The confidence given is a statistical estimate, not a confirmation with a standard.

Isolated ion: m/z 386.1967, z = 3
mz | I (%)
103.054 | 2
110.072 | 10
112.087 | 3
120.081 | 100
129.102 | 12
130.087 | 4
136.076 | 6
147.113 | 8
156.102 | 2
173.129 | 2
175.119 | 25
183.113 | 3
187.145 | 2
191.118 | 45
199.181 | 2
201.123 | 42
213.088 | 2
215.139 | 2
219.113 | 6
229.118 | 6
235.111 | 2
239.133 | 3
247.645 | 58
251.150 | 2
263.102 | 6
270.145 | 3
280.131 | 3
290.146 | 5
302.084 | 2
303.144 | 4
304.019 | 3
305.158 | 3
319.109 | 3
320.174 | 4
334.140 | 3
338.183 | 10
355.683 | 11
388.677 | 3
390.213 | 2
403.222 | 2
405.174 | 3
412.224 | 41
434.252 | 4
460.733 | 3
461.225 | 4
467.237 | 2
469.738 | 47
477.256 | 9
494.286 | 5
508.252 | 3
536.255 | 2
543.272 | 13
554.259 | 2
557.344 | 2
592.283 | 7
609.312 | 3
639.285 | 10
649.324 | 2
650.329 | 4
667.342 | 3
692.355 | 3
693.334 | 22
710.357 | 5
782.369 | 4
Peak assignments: y1 +R = 175.119 | y3 +YR = 494.286 | y3 2+ = 247.645 | y4 +D = 609.312 | y4 2+ = 305.158 | y5 +T = 710.357 | y5 2+ = 355.683 | y6 2+ +I = 412.224 | y7 2+ +D = 469.738 | y8 2+ +F = 543.272 | b2 +AF = 219.113 | b3 +D = 334.140 | y3-NH3 = 477.256 | y3-NH3 2+ = 239.133 | y4-NH3 = 592.283 | y5-NH3 = 693.334 | y6-H2O 2+ = 403.222 | y7-H2O 2+ = 460.733 | y7-NH3 2+ = 461.225 | a2 = 191.118 | internal IT-CO = 187.145 | internal DI-CO = 201.123 | internal IT = 215.139 | internal DI = 229.118 | internal FD = 263.102 | internal YR = 320.174 | immonium R-NH3 = 112.087 | immonium F = 120.081 | immonium Y = 136.076
Putative peptide: AFDITDYRR, probability 0.99
Modified residues: none
Formula: C51H77N15O16
Calculated mass: 1155.5673 Da
From protein: UvrABC system protein B (uvrB, A0AAI8MHV7)
Position in protein: 566-574
Taxon: Helicobacter cinaedi
Order taken from the database: Y7-R8

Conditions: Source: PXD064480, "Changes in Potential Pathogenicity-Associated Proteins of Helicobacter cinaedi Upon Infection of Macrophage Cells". The sample was obtained from Helicobacter cinaedi CCUG 18818 = ATCC BAA-847. Conditions of this sample: strain: ATCC BAA-847. Digestion: trypsin. Run on Q Exactive HF.